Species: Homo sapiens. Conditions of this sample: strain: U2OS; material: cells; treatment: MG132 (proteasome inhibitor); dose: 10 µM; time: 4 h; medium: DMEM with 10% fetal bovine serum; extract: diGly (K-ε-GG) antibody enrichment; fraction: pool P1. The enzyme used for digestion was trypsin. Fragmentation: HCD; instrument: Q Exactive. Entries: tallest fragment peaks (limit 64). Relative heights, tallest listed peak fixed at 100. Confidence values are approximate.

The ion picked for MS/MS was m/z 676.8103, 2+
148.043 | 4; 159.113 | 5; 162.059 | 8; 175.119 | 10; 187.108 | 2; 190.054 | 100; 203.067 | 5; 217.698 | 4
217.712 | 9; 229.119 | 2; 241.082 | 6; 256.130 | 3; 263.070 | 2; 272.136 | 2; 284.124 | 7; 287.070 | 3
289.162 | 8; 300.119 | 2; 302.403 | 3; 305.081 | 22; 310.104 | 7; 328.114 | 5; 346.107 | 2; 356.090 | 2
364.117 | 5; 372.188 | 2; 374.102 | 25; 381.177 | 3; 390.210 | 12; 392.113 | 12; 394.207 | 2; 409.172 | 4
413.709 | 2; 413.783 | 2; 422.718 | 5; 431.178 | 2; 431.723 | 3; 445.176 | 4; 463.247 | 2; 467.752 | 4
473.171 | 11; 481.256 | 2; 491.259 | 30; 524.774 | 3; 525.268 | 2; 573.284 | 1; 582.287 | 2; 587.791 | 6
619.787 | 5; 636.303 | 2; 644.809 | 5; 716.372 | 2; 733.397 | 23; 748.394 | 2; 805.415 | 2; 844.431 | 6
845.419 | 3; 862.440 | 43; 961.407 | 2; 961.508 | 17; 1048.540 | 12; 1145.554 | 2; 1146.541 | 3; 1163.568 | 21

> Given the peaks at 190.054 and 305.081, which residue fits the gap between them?
The gap is 115.027, which matches aspartate (D), residue mass 115.027.

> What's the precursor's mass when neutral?
(m/z − 1.00728) × 2 = 1351.606 Da.

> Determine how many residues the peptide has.
Number of residues: 10.

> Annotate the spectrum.
  175.119 y(1) +R
  289.162 y(2) +N
  390.210 y(3) +T
  491.259 y(4) +T
  733.397 y(5) +K(+114.04)
  862.440 y(6) +E
  431.723 y(6)^2
  961.508 y(7) +V
  481.256 y(7)^2
  1048.540 y(8) +S
  524.774 y(8)^2
  1163.568 y(9) +D
  582.287 y(9)^2
  190.054 b(1) +(+42.01)-M(+15.99)
  305.081 b(2) +D
  392.113 b(3) +S
  272.136 y(2)-17
  716.372 y(5)-17
  844.431 y(6)-18
  845.419 y(6)-17
  422.718 y(6)-18^2
  1145.554 y(9)-18
  1146.541 y(9)-17
  573.284 y(9)-18^2
  241.082 b(2)-64
  287.070 b(2)-18
  328.114 b(3)-64
  374.102 b(3)-18
  473.171 b(4)-18
  162.059 a(1)
  364.117 a(3)
  644.809 prec-64^2
  159.113 int. SV-28
  187.108 int. SV
  203.067 int. DS
  229.119 int. VE
  372.188 int. EK(+114.04)
  431.178 int. DSVE

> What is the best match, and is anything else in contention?
(+42.01)-M(+15.99)DSVEK(+114.04)TTNR (99%)

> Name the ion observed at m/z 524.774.
m/z 524.774 is identified as y(8)^2, representing the last 8 residues (SVEKTTNR), charge 2+.